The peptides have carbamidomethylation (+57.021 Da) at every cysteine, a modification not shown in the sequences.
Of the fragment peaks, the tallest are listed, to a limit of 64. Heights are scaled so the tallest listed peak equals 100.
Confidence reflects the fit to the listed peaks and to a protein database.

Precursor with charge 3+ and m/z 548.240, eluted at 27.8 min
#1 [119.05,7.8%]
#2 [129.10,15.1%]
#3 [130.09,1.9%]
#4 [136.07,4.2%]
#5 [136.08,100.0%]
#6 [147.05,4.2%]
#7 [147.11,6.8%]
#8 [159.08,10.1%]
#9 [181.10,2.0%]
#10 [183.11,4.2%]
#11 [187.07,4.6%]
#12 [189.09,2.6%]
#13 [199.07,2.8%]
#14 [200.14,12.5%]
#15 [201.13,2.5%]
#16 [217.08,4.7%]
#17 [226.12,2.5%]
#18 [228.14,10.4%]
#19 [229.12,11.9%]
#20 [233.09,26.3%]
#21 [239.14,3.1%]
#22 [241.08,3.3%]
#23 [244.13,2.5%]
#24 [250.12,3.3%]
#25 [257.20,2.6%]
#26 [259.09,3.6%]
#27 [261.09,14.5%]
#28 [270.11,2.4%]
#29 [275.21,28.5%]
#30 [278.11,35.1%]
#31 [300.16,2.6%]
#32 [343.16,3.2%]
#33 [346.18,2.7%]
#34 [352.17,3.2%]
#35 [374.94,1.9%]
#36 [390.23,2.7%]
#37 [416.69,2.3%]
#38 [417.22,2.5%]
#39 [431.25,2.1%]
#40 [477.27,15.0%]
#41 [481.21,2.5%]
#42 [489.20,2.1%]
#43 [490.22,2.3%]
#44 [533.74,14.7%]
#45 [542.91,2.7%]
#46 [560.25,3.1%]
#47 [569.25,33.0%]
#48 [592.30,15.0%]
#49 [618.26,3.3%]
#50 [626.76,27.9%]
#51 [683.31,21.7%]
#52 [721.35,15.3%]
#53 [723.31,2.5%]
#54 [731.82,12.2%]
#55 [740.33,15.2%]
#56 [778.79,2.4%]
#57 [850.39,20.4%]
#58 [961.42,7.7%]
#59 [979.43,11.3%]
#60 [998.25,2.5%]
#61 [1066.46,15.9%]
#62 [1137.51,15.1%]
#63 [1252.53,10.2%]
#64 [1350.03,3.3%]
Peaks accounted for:
- 147.11: y1 +K
- 275.21: y2 +K
- 390.23: y3 +N[Deamidated]
- 477.27: y4 +S
- 239.14: y4++
- 592.30: y5 +D
- 721.35: y6 +E
- 850.39: y7 +E
- 979.43: y8 +E
- 490.22: y8++
- 1066.46: y9 +S
- 533.74: y9++
- 1137.51: y10 +A
- 569.25: y10++
- 1252.53: y11 +D
- 626.76: y11++
- 683.31: y12++ +L
- 740.33: y13++ +N
- 278.11: b2 +YN
- 129.10: y1-H2O
- 130.09: y1-NH3
- 257.20: y2-H2O
- 352.17: y6-H2O++
- 416.69: y7-H2O++
- 961.42: y8-H2O
- 481.21: y8-H2O++
- 560.25: y10-H2O++
- 618.26: y11-NH3++
- 731.82: y13-NH3++
- 261.09: b2-NH3
- 489.20: b4-NH3
- 250.12: a2
- 159.08: AS internal
- 187.07: DA internal
- 189.09: SE-CO internal
- 199.07: SE-H2O internal
- 200.14: NL-CO internal
- 201.13: LD-CO internal
- 217.08: SE internal
- 228.14: NL internal
- 229.12: LD internal
- 241.08: EE-H2O internal
- 244.13: N[Deamidated]K internal
- 259.09: EE internal
- 300.16: LDA internal
- 343.16: NLD internal
- 136.08: Y immonium
Proposed sequence: YNLDASEEEDSN[Deamidated]KK [good]
Modified residues: deamidation on N12; Calculated monoisotopic mass: 1641.7006 Da; Cleavages seen: 13 of 13; Taxon: Homo sapiens; Neutral mass: 1641.698 Da

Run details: This sample is of Homo sapiens origin. Proteolytic enzyme: trypsin. Fragmented using HCD.